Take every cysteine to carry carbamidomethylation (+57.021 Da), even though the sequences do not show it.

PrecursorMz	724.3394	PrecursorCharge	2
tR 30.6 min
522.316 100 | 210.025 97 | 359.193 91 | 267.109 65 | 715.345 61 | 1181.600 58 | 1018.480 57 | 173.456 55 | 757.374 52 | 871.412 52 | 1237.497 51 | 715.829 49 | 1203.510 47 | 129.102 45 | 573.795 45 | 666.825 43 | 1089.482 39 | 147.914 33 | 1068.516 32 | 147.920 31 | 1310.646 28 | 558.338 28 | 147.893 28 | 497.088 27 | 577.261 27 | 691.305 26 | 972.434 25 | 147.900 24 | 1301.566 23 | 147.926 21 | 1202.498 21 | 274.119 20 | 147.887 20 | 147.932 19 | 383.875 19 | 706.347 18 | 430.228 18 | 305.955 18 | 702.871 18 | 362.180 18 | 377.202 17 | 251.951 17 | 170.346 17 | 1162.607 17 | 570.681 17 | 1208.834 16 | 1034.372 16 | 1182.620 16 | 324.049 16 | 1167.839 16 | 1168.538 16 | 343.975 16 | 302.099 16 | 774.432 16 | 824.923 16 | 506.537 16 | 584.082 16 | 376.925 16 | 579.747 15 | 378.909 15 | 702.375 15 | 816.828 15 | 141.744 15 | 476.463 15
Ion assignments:
359.193  y3
430.228  y4
757.374  y7
871.412  y8
1018.480  y9
573.795  y10 2+
666.825  y12 2+
302.099  b3
577.261  b5
691.305  b6
1089.482  b10
1301.566  b12
129.102  y1-H2O
1168.538  b11-H2O
715.829  parent-NH3 2+
Sequence: N(+0.98)GEKFNPETAPDK [0.99]
Calculated monoisotopic mass: 1446.6627 Da | Share of listed intensity explained: 31% | Backbone bonds with an ion: 8 of 12 | Organism: Dehalococcoides mccartyi | Measured neutral mass: 1446.664 Da

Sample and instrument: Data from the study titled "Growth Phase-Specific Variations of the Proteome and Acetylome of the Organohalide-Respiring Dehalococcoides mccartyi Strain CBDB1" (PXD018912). Derived from Dehalococcoides mccartyi CBDB1. Conditions of this sample: strain: CBDB1; material: cells; medium: carbonate-buffered synthetic medium with acetate, hydrogen and 1,2,3-trichlorobenzene. Cleavage enzyme: trypsin.